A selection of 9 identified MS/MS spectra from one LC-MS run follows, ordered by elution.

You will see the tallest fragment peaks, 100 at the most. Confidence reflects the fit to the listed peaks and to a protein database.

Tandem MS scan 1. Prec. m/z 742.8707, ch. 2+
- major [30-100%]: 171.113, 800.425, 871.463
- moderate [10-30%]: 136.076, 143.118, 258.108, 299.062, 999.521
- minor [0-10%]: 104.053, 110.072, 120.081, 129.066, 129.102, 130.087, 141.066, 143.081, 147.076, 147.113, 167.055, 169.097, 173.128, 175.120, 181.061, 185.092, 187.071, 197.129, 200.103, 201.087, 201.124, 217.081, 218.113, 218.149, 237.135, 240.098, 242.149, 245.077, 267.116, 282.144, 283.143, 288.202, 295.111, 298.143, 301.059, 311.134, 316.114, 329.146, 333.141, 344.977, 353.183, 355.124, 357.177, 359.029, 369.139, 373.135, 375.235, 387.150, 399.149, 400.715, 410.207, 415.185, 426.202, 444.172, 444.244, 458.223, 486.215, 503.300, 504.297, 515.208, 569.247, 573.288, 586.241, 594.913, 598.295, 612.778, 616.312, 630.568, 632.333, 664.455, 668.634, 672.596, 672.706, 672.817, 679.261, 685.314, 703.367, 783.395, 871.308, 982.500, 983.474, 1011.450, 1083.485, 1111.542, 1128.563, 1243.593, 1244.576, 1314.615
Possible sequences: {"VAADEQAPAEQSLR": "99%"}
Observed mass: 1483.727 Da
Peak assignments:
m/z 800.425: y7
m/z 871.463: y8
m/z 171.113: b2
m/z 143.118: a2
m/z 999.521: y9
m/z 258.108: EQ internal
m/z 245.077: DE internal
m/z 1243.593: y11
m/z 1128.563: y10
m/z 357.177: b4
m/z 175.120: y1
m/z 444.172: ADEQ internal
m/z 240.098: EQ-H2O internal
m/z 982.500: y9-NH3
m/z 242.149: b3
m/z 503.300: y4
m/z 187.071: AD internal
m/z 311.134: EQA-H2O internal
m/z 373.135: DEQ internal
m/z 200.103: QA internal
m/z 387.150: AADE internal
m/z 1314.615: y12
m/z 703.367: y6
m/z 316.114: ADE internal
m/z 375.235: y3
m/z 685.314: b7
m/z 783.395: y7-NH3
m/z 400.715: y7++
m/z 632.333: y5
m/z 169.097: AP internal
m/z 201.087: AE internal
m/z 173.128: SL-CO internal
m/z 355.124: DEQ-H2O internal
m/z 143.081: AA internal
m/z 288.202: y2
m/z 1111.542: y10-NH3
m/z 329.146: EQA internal
m/z 458.223: a5
m/z 217.081: DE-CO internal
m/z 486.215: b5
m/z 201.124: SL internal

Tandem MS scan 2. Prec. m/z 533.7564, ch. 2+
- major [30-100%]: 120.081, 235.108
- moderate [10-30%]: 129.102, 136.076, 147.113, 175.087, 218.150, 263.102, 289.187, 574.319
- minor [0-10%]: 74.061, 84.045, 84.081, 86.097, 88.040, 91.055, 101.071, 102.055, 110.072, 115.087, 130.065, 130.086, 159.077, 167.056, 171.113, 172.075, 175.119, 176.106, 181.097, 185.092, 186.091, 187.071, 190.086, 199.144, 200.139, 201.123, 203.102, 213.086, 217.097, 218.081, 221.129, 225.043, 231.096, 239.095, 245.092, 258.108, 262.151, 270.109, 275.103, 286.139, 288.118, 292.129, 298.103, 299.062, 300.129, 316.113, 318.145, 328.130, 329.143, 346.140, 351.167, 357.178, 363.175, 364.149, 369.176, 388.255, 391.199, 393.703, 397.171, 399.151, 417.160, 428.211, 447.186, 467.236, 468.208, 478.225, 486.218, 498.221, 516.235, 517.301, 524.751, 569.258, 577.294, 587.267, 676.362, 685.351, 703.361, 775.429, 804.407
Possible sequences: {"DFTEGEVAAK": "99%"}
Observed mass: 1065.498 Da
Peak assignments:
m/z 235.108: a2
m/z 120.081: immonium F
m/z 574.319: y6
m/z 263.102: b2
m/z 289.187: y3
m/z 147.113: y1
m/z 218.150: y2
m/z 129.102: y1-H2O
m/z 703.361: y7
m/z 388.255: y4
m/z 84.081: immonium K-NH3
m/z 203.102: TE-CO internal
m/z 804.407: y8
m/z 346.140: b3-H2O
m/z 231.096: TE internal
m/z 130.086: y1-NH3
m/z 74.061: immonium T
m/z 286.139: GEV internal
m/z 84.045: immonium E-H2O
m/z 88.040: a1
m/z 187.071: EG internal
m/z 213.086: TE-H2O internal
m/z 357.178: GEVA internal
m/z 102.055: immonium E
m/z 316.113: EGE internal
m/z 200.139: y2-H2O
m/z 685.351: y7-H2O
m/z 364.149: b3
m/z 417.160: TEGE internal
m/z 393.703: y8-H2O++
m/z 288.118: TEG internal
m/z 517.301: y5
m/z 524.751: parent-H2O++
m/z 298.103: EGE-H2O internal
m/z 245.092: b2-H2O
m/z 159.077: EG-CO internal
m/z 171.113: VA internal
m/z 467.236: y9-H2O++
m/z 201.123: y2-NH3
m/z 270.109: TEG-H2O internal

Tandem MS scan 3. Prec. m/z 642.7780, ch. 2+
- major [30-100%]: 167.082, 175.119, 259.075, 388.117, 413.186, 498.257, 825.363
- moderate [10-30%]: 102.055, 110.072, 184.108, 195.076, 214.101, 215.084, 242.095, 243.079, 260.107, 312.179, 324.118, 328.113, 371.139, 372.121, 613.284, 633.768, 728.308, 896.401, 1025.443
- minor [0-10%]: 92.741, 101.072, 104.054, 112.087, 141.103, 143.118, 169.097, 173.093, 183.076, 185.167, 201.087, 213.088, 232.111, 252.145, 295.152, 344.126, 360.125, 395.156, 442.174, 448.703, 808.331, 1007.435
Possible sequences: {"QMEAPDDWHR": "99%"}
Observed mass: 1283.541 Da
Peak assignments:
m/z 825.363: y6
m/z 498.257: y3
m/z 175.119: y1
m/z 413.186: y6++
m/z 613.284: y4
m/z 102.055: immonium E
m/z 896.401: y7
m/z 243.079: b2-NH3
m/z 242.095: b2-H2O
m/z 372.121: b3-NH3
m/z 633.768: parent-H2O++
m/z 1025.443: y8
m/z 328.113: PDD internal
m/z 312.179: y2
m/z 371.139: b3-H2O
m/z 728.308: y5
m/z 260.107: b2
m/z 110.072: immonium H
m/z 232.111: a2
m/z 101.072: a1
m/z 448.703: y7++
m/z 808.331: y6-NH3
m/z 442.174: b4-H2O
m/z 201.087: EA internal
m/z 213.088: PD internal
m/z 1007.435: y8-H2O
m/z 295.152: y2-NH3
m/z 141.103: AP-CO internal
m/z 173.093: EA-CO internal
m/z 169.097: AP internal
m/z 104.054: immonium M
m/z 183.076: EA-H2O internal
m/z 112.087: immonium R-NH3

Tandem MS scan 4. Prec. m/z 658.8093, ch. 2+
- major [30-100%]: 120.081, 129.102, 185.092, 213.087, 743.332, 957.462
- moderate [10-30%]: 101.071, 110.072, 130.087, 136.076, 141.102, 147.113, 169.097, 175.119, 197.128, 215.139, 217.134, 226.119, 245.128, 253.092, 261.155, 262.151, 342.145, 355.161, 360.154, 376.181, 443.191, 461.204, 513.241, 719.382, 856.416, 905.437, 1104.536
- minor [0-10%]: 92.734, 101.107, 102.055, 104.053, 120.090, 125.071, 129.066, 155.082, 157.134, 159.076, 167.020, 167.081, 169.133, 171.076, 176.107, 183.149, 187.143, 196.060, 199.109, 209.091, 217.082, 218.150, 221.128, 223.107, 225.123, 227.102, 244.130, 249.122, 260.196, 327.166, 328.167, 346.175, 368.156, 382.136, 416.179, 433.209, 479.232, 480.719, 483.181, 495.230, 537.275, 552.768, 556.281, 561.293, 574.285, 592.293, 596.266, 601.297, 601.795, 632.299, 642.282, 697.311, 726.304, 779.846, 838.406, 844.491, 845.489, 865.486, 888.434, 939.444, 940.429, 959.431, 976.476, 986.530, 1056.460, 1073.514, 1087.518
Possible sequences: {"DPFTLTEHDNK": "99%"}
Observed mass: 1315.604 Da
Peak assignments:
m/z 120.081: immonium F
m/z 129.102: y1-H2O
m/z 185.092: a2
m/z 213.087: b2
m/z 957.462: y8
m/z 743.332: y6
m/z 110.072: immonium H
m/z 856.416: y7
m/z 261.155: y2
m/z 513.241: y4
m/z 217.134: PF-CO internal
m/z 147.113: y1
m/z 215.139: TL internal
m/z 360.154: b3
m/z 245.128: PF internal
m/z 342.145: b3-H2O
m/z 443.191: b4-H2O
m/z 1104.536: y9
m/z 461.204: b4
m/z 130.087: y1-NH3
m/z 197.128: TL-H2O internal
m/z 376.181: y3
m/z 253.092: HD internal
m/z 102.055: immonium E
m/z 328.167: PFT-H2O internal
m/z 642.282: y5
m/z 249.122: FT internal
m/z 592.293: y10-H2O++
m/z 483.181: TEHD internal
m/z 244.130: y2-NH3
m/z 495.230: y4-H2O
m/z 346.175: PFT internal
m/z 939.444: y8-H2O
m/z 940.429: y8-NH3
m/z 601.297: y10++
m/z 221.128: FT-CO internal
m/z 1056.460: b9
m/z 726.304: y6-NH3
m/z 574.285: b5
m/z 838.406: y7-H2O
m/z 187.143: TL-CO internal
m/z 101.107: immonium K
m/z 552.768: y9++
m/z 368.156: TEH internal
m/z 479.232: y8++
m/z 382.136: EHD internal
m/z 433.209: a4
m/z 556.281: b5-H2O

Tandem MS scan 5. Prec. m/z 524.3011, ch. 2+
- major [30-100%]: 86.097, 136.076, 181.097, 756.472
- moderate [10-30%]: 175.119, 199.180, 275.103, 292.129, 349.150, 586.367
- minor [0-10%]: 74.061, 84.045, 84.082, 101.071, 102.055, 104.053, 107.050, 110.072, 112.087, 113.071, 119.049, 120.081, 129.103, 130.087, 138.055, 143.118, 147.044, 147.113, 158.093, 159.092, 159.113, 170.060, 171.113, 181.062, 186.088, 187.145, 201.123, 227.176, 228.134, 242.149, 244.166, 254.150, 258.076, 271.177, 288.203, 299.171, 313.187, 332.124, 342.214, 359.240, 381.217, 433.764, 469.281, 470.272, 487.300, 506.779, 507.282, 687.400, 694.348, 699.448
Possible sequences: {"YQGIVQALR": "99%"}
Observed mass: 1046.588 Da
Peak assignments:
m/z 136.076: immonium Y
m/z 86.097: immonium L/I
m/z 756.472: y7
m/z 586.367: y5
m/z 292.129: b2
m/z 175.119: y1
m/z 275.103: b2-NH3
m/z 349.150: b3
m/z 487.300: y4
m/z 101.071: immonium Q
m/z 84.045: immonium Q-NH3
m/z 699.448: y6
m/z 359.240: y3
m/z 158.093: y1-NH3
m/z 299.171: QGI internal
m/z 271.177: y2-NH3
m/z 342.214: y3-NH3
m/z 228.134: VQ internal
m/z 143.118: GI-CO internal
m/z 171.113: GI internal
m/z 470.272: y4-NH3
m/z 186.088: QG internal
m/z 288.203: y2
m/z 332.124: b3-NH3
m/z 112.087: immonium R-NH3
m/z 313.187: QAL internal

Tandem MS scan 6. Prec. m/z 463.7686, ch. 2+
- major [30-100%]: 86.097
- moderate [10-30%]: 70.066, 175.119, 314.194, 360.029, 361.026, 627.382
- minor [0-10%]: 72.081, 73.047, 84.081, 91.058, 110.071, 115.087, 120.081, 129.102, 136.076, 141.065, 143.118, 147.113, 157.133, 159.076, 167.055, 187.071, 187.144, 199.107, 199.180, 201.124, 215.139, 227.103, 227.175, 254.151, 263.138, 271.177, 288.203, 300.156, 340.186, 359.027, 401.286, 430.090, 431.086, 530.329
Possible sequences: {"ADLPELLR": "99%"}
Observed mass: 925.523 Da
Peak assignments:
m/z 86.097: immonium L/I
m/z 314.194: y5++
m/z 627.382: y5
m/z 70.066: immonium P
m/z 175.119: y1
m/z 530.329: y4
m/z 187.071: b2
m/z 401.286: y3
m/z 199.180: LL-CO internal
m/z 227.103: PE internal
m/z 199.107: PE-CO internal
m/z 159.076: a2
m/z 340.186: LPE internal
m/z 288.203: y2
m/z 271.177: y2-NH3
m/z 227.175: LL internal
m/z 300.156: b3

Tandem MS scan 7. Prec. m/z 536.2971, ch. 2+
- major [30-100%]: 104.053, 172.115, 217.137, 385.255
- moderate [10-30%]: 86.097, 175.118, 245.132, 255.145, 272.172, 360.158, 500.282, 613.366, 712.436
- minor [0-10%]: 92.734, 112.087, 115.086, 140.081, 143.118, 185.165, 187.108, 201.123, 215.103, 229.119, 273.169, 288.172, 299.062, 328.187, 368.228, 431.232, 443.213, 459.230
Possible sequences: {"MLDVLDIPR": "99%"}
Observed mass: 1070.580 Da
Peak assignments:
m/z 217.137: a2
m/z 104.053: immonium M
m/z 385.255: y3
m/z 360.158: b3
m/z 613.366: y5
m/z 86.097: immonium L/I
m/z 272.172: y2
m/z 500.282: y4
m/z 245.132: b2
m/z 712.436: y6
m/z 255.145: y2-NH3
m/z 175.118: y1
m/z 187.108: DV-CO internal
m/z 215.103: DV internal
m/z 229.119: LD internal
m/z 328.187: LDV internal
m/z 443.213: DVLD internal
m/z 431.232: a4
m/z 201.123: LD-CO internal
m/z 459.230: b4
m/z 368.228: y3-NH3
m/z 112.087: immonium R-NH3

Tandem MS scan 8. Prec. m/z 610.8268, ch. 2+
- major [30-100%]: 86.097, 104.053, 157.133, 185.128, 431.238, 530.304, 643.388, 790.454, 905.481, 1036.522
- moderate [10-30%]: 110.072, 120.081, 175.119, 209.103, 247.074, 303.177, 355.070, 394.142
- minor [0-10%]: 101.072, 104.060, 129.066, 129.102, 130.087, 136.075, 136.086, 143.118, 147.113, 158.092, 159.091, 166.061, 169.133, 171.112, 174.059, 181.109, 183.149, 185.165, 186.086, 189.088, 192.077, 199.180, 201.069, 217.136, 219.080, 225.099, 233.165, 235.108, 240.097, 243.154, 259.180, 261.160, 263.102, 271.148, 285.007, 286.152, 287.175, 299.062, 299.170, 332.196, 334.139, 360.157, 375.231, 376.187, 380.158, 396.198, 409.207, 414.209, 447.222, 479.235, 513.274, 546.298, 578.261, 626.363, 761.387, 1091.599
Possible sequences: {"ALMDFLVQQR": "99%"}
Protein match: Adenosine deaminase (add, A0A2T9QEL5)
Protein's organism: Salmonella enterica
Observed mass: 1219.639 Da
Peak assignments:
m/z 157.133: a2
m/z 86.097: immonium L/I
m/z 185.128: b2
m/z 530.304: y4
m/z 905.481: y7
m/z 104.053: immonium M
m/z 790.454: y6
m/z 643.388: y5
m/z 1036.522: y8
m/z 431.238: y3
m/z 120.081: immonium F
m/z 175.119: y1
m/z 247.074: MD internal
m/z 394.142: MDF internal
m/z 303.177: y2
m/z 286.152: y2-NH3
m/z 414.209: y3-NH3
m/z 233.165: FL-CO internal
m/z 263.102: DF internal
m/z 376.187: DFL internal
m/z 261.160: FL internal
m/z 219.080: MD-CO internal
m/z 578.261: b5
m/z 360.157: LMD internal
m/z 513.274: y4-NH3
m/z 158.092: y1-NH3
m/z 235.108: DF-CO internal
m/z 626.363: y5-NH3
m/z 101.072: immonium Q

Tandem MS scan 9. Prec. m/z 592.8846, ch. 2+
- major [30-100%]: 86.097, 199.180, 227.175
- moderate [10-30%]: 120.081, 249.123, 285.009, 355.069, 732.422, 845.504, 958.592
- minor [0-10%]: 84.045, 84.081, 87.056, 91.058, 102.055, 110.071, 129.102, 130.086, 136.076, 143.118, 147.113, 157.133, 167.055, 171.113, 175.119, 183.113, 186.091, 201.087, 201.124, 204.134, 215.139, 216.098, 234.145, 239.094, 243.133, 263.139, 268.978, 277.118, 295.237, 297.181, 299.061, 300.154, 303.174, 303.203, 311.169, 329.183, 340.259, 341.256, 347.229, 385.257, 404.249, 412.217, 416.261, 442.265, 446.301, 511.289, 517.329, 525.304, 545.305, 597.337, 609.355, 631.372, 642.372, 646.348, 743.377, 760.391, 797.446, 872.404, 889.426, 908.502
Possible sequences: {"LLLLTNLTVGK": "99%"}
Protein match: DNA phosphorothioation protein DptG (dptG, E2D682)
Protein's organism: Salmonella enterica
Observed mass: 1183.755 Da
Peak assignments:
m/z 86.097: immonium L/I
m/z 199.180: a2
m/z 227.175: b2
m/z 732.422: y7
m/z 958.592: y9
m/z 845.504: y8
m/z 340.259: b3
m/z 404.249: y4
m/z 204.134: y2
m/z 129.102: y1-H2O
m/z 303.203: y3
m/z 147.113: y1
m/z 631.372: y6
m/z 84.081: immonium K-NH3
m/z 517.329: y5
m/z 329.183: LTN internal
m/z 311.169: LTN-H2O internal
m/z 442.265: LLTN internal
m/z 215.139: LT internal
m/z 201.124: TV internal
m/z 216.098: TN internal
m/z 87.056: immonium N
m/z 183.113: TV-H2O internal
m/z 130.086: y1-NH3

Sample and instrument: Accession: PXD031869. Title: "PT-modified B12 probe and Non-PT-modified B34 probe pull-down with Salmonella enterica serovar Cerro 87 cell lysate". In terms of species, the sample is from Salmonella enterica subsp. enterica serovar Cerro. Proteolysis: trypsin. The instrument in this experiment was Q Exactive.